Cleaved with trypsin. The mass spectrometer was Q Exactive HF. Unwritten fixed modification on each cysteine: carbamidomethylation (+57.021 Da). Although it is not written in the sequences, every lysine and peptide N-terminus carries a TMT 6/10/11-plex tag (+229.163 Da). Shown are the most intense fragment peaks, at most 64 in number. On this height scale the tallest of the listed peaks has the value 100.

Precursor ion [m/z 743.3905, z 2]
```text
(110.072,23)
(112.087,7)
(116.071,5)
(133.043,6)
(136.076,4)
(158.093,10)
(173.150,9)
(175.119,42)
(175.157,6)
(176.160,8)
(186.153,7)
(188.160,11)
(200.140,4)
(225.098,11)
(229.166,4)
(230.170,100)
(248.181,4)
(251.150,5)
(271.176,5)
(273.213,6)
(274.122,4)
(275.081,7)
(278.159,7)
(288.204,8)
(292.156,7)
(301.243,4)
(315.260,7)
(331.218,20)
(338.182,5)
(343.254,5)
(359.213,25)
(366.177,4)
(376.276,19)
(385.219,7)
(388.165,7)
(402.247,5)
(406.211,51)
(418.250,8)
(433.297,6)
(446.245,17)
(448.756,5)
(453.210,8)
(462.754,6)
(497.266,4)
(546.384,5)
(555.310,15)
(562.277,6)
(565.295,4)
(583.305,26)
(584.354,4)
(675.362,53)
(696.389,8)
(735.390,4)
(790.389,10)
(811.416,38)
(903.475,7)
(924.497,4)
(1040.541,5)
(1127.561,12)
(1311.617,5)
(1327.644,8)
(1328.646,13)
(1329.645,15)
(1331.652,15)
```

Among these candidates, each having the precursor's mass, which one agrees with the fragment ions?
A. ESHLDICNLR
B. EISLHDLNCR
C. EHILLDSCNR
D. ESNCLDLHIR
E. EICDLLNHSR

Choice A (ESHLDICNLR).

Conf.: 99%
Explained peaks:
Imm-H	110.072
Imm-R-NH3	112.087
Imm-C(cam)	133.043
y(1)-NH3	158.093
y(1)	175.119
int SH	225.098
cleaved tag	230.170
int HL	251.150
y(2)-NH3	271.176
int IC	274.122
int CN	275.081
y(2)	288.204
a(1)	331.218
y(5) 2+	338.182
b(1)	359.213
int HLD	366.177
y(3)-NH3	385.219
int ICN	388.165
y(3)	402.247
b(5) 2+	406.211
a(2)	418.250
b(2)	446.245
int SHLD	453.210
b(6) 2+	462.754
a(3)	555.310
y(4)	562.277
b(3)-H2O	565.295
b(3)	583.305
y(5)	675.362
b(4)	696.389
y(6)	790.389
b(5)	811.416
y(7)	903.475
b(6)	924.497
y(8)	1040.541
y(9)	1127.561